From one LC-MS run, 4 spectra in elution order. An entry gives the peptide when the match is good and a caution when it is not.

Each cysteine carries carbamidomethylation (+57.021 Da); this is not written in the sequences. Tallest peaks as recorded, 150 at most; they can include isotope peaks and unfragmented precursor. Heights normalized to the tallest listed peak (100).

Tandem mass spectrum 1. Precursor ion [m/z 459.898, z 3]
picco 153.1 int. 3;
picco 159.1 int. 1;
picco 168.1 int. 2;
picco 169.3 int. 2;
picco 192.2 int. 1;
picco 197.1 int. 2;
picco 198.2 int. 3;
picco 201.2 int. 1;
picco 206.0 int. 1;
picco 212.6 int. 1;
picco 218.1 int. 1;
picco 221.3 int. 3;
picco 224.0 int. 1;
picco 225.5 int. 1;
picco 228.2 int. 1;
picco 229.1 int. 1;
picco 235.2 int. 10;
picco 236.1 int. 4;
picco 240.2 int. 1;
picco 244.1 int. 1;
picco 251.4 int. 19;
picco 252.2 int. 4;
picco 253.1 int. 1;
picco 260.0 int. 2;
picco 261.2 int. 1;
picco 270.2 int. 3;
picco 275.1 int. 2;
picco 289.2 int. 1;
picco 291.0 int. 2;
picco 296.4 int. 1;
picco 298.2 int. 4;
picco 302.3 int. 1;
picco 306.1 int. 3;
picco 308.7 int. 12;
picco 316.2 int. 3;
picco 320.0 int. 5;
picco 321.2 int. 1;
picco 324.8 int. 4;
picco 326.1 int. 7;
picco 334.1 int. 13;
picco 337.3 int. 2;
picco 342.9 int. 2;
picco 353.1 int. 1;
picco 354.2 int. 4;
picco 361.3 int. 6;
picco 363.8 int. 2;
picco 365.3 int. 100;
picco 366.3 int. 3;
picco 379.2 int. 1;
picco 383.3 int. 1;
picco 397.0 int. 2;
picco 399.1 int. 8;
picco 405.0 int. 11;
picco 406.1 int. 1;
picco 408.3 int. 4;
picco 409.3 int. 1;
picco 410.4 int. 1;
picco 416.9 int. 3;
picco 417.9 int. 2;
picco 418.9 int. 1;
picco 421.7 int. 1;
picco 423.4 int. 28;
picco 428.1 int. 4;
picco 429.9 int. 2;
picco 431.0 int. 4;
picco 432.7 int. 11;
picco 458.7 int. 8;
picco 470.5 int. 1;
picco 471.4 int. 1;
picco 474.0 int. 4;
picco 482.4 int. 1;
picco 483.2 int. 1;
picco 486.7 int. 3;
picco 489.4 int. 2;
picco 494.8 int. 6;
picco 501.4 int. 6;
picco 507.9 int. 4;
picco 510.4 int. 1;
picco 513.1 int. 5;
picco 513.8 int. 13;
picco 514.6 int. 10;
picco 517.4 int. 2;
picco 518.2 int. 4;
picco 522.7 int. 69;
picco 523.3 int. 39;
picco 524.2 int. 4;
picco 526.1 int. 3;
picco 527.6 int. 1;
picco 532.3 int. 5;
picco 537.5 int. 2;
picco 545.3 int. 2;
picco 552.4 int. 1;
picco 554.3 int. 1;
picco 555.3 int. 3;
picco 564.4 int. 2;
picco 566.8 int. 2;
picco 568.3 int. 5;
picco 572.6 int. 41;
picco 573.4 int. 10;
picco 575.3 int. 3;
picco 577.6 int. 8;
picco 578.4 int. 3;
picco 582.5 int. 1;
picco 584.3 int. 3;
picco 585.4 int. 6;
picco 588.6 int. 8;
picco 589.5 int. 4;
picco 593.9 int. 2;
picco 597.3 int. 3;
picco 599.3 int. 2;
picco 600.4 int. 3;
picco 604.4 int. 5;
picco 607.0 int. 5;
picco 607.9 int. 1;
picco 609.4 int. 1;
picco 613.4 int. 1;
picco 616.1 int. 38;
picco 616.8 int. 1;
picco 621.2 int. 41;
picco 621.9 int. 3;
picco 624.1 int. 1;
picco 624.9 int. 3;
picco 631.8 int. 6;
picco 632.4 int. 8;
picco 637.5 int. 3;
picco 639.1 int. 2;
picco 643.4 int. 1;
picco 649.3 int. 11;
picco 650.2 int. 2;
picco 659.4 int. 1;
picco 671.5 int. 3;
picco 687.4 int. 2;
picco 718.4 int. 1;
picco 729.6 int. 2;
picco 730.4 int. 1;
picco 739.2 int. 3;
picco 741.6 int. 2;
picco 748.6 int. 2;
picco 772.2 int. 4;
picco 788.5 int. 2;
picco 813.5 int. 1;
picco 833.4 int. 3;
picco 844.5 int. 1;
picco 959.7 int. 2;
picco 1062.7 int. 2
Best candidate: no confident match
Precursor neutral mass: 1376.672 Da

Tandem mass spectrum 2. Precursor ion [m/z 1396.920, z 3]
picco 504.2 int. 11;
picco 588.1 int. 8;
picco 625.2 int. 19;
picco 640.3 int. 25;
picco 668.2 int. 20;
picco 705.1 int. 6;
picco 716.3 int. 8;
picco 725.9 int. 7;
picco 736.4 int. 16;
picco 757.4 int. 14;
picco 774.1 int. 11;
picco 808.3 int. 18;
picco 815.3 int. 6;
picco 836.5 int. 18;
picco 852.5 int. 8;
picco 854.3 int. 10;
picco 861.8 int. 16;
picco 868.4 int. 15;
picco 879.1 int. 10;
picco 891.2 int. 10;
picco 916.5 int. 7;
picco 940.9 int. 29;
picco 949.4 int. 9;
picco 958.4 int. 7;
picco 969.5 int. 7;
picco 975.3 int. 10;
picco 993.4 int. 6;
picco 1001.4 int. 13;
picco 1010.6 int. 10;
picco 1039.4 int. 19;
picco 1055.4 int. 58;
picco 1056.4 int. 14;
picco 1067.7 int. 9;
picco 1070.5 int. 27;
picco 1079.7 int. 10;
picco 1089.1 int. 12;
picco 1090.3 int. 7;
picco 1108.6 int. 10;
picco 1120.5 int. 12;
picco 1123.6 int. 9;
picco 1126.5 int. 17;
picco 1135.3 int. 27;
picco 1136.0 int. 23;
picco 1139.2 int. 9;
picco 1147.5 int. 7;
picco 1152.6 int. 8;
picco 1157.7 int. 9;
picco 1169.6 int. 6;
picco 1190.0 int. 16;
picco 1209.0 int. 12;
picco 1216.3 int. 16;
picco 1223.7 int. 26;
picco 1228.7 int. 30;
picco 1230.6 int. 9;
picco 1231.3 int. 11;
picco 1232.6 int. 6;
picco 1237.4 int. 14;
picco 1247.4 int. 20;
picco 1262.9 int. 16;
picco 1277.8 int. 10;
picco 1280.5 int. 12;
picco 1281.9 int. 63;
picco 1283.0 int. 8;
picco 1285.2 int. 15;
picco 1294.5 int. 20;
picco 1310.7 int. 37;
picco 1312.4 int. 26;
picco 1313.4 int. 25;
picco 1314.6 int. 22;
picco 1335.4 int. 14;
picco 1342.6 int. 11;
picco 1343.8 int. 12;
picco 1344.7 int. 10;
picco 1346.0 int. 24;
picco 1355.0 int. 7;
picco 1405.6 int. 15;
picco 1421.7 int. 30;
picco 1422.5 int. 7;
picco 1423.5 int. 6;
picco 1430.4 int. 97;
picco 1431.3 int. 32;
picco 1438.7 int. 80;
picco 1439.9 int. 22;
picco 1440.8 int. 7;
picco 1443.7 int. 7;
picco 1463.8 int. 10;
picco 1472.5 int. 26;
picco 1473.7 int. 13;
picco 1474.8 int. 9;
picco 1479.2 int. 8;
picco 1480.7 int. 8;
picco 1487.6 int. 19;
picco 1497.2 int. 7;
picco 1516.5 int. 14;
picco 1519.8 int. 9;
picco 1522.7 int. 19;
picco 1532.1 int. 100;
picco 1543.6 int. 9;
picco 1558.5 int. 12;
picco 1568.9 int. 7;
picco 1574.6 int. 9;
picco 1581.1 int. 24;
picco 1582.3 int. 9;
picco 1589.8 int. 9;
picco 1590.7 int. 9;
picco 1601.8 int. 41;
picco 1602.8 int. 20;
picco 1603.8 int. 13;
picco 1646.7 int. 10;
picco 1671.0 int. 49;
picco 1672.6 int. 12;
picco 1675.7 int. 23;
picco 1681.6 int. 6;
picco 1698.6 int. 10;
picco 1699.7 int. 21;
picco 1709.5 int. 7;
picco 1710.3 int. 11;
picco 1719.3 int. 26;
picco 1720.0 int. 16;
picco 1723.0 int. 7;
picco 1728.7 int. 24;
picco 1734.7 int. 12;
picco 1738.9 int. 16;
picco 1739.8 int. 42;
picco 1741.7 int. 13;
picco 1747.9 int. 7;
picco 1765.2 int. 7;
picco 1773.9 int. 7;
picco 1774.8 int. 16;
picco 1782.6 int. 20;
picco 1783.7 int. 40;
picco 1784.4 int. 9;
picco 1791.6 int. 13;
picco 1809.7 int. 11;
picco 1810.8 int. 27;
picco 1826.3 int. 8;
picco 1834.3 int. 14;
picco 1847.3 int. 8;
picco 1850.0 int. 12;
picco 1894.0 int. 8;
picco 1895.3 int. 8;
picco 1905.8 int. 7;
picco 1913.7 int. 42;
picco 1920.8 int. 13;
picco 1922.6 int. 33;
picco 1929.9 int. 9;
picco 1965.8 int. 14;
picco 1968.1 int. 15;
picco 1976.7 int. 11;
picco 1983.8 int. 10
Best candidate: WCGTTQNYDADQKFGFCPMAAHEEICTTNEGVMYR at M+1 [probable, 85%]; else WCGTTQNYDADQ(+0.98)KFGFCPMAAHEEICTTNEGVMYR [outside chance, 5%]
Deamidation and a 13C precursor both add about 1 Da.
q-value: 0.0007
Precursor neutral mass: 4187.738 Da (M+1 peak)
Ions assigned for the first candidate:
625.2 y5
868.4 y7
969.5 y8
1070.5 y9
1230.6 y10
1472.5 y12
1601.8 y13
1738.9 y14
1809.7 y15
1055.4 y18^2
1135.3 y19^2
1310.7 y22^2
1438.7 y24^2
1532.1 y26^2
1671.0 y28^2
1228.7 y31^3
1312.4 b11
1089.1 b18^2
1190.0 b20^2
1810.8 b31^2
588.1 b5-18
716.3 b6-18
993.4 b8-18
1698.6 b14-17
1313.4 b11+i
1473.7 y12+i
1602.8 y13+i

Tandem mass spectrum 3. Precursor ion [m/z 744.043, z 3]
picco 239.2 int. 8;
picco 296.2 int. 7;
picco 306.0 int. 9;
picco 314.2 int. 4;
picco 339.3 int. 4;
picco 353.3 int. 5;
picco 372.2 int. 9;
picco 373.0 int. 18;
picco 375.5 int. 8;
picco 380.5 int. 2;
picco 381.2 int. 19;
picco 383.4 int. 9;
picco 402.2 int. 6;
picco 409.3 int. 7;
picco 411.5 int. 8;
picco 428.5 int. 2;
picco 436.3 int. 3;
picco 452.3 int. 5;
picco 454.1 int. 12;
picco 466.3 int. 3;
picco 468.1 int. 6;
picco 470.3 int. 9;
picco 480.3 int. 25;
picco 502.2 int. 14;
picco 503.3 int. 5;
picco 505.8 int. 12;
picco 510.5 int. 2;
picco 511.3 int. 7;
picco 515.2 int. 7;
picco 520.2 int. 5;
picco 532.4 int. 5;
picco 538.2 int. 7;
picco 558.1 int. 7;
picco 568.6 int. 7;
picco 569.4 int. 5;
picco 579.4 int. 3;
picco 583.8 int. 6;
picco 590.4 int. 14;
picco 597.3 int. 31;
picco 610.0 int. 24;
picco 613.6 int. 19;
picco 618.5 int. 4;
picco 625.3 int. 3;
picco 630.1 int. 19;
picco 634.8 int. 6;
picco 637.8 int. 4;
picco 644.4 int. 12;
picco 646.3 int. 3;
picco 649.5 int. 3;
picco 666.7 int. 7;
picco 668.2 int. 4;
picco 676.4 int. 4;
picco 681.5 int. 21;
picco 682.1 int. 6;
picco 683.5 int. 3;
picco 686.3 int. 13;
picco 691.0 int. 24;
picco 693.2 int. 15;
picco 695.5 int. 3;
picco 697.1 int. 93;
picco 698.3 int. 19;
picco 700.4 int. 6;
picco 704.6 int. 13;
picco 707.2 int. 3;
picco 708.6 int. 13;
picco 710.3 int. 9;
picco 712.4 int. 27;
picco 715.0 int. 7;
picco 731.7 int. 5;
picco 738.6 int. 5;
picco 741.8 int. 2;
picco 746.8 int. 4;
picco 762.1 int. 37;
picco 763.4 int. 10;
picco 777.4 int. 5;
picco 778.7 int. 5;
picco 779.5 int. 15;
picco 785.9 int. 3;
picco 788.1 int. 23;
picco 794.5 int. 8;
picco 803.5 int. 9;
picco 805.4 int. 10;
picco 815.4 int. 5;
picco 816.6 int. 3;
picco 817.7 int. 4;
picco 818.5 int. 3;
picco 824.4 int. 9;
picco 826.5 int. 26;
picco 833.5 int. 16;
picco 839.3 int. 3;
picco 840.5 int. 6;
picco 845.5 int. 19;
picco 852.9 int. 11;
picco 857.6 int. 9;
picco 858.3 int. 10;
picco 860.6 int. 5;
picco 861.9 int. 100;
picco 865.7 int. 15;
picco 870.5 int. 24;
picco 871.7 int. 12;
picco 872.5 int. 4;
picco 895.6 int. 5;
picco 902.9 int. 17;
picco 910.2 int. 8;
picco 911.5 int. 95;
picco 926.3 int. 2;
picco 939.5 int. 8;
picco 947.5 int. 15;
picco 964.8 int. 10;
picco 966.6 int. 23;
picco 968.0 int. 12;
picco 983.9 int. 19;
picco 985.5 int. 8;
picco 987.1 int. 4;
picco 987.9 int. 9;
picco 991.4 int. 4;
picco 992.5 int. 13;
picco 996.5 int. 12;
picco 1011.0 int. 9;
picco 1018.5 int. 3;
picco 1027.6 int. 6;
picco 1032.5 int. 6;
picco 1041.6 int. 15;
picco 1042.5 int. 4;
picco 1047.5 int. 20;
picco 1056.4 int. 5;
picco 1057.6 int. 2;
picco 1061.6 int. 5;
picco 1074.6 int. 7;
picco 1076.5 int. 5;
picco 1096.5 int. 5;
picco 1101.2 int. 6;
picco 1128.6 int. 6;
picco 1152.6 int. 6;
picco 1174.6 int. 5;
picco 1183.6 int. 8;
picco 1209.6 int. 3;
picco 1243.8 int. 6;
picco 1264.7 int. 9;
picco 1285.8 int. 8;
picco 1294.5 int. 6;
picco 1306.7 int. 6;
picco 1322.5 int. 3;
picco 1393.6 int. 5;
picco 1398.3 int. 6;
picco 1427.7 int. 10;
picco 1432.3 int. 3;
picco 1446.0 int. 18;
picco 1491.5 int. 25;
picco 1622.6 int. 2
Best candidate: (+27.99)-LPGIVAEGRDDLYVSDAFHK [favoured, 75%]; else other [outside chance, 25%]
Precursor neutral mass: 2229.107 Da
Ions assigned:
502.2 y4
704.6 y6
803.5 y7
966.6 y8
762.1 y13^2
826.5 y14^2
861.9 y15^2
911.5 y16^2
968.0 y17^2
996.5 y18^2
697.1 y19^3
239.2 b2
296.2 b3
409.3 b4
579.4 b6
708.6 b7
1264.7 b12
1427.7 b13
686.3 y6-18
381.2 a4
480.3 a5
503.3 y4+i

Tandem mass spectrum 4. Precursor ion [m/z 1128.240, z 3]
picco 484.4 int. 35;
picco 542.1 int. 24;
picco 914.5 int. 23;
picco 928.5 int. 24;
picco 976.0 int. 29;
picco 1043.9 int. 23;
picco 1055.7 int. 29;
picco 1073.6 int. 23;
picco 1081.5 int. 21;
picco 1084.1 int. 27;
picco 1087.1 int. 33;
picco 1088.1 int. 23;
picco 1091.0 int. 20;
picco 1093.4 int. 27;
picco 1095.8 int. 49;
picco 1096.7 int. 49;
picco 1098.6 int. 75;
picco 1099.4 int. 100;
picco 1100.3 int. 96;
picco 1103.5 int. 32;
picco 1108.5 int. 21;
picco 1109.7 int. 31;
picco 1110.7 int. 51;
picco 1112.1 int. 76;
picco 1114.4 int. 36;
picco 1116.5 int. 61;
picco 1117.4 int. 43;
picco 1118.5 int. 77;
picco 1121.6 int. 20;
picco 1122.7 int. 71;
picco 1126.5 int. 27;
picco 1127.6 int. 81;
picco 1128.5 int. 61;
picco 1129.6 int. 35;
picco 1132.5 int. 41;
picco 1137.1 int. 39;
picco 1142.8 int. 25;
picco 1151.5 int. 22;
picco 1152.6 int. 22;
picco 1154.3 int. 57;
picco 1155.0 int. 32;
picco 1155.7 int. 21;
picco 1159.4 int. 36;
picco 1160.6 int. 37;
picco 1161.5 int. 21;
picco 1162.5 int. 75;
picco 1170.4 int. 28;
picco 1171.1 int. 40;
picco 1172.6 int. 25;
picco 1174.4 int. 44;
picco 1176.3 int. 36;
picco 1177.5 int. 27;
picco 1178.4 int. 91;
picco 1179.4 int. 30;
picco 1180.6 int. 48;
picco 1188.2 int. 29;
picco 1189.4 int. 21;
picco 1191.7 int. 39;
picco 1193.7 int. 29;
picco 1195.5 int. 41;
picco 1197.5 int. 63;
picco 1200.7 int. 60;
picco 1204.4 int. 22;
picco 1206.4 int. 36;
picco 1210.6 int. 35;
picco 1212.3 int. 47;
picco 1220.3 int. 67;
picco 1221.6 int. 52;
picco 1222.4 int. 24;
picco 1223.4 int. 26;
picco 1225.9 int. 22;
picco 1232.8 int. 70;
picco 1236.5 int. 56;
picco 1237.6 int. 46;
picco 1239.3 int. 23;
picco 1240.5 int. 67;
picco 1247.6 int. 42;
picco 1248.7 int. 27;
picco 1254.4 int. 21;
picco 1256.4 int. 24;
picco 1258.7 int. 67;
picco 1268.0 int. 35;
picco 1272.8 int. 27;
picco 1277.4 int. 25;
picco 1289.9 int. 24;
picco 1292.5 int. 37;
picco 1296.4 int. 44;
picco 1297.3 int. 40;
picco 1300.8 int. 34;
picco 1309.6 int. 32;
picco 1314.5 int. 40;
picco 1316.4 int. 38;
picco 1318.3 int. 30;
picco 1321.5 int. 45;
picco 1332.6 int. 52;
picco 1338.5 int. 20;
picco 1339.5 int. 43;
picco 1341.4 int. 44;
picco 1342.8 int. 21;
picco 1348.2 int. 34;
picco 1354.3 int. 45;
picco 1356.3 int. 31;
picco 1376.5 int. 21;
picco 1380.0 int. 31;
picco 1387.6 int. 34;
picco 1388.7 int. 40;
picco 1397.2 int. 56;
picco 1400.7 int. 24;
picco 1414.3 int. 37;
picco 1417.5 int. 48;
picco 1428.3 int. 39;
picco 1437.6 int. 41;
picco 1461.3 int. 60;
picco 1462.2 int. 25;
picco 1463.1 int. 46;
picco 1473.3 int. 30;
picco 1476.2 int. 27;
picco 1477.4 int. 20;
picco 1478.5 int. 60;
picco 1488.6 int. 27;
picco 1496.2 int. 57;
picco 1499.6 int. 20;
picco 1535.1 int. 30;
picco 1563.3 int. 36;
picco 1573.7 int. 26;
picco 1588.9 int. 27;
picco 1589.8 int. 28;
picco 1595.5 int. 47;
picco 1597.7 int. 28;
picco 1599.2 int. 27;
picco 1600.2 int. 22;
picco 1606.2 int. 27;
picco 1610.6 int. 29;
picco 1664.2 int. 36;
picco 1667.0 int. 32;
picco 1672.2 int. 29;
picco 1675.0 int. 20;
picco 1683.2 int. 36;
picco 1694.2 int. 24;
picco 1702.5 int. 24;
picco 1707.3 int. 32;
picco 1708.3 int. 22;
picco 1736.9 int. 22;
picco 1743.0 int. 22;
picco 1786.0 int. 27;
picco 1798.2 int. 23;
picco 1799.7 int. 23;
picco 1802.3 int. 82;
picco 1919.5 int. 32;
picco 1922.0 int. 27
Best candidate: AQNLYQELLTQEGQASFQGLKDNVFDGLVR at M+1 [outside chance, 30%]; else AQNLYQ(+0.98)ELLTQEGQASFQGLKDNVFDGLVR [outside chance, 5%]; else other [favoured, 65%]
Precursor neutral mass: 3381.698 Da (M+1 peak)
Ions assigned for the first candidate:
1162.5 y10
1332.6 y12
976.0 y18^2
1268.0 y23^2
1478.5 y26^2
1535.1 y27^2
1073.6 b9
1488.6 b13
1922.0 b17
1110.7 b20^2
1338.5 b24^2
542.1 y5-17
1174.4 b10 or b21^2

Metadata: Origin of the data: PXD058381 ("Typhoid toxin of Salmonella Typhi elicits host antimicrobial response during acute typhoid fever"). Material from Homo sapiens was analysed. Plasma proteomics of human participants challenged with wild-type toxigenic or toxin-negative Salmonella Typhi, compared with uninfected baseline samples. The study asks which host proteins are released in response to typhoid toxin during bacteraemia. The sample: material: blood plasma, immunodepleted of 14 abundant proteins. The digest was prepared with trypsin. Fragment spectra were generated by CID and measured on LTQ Orbitrap Elite. Expect fragment mass errors of up to 0.5 m/z.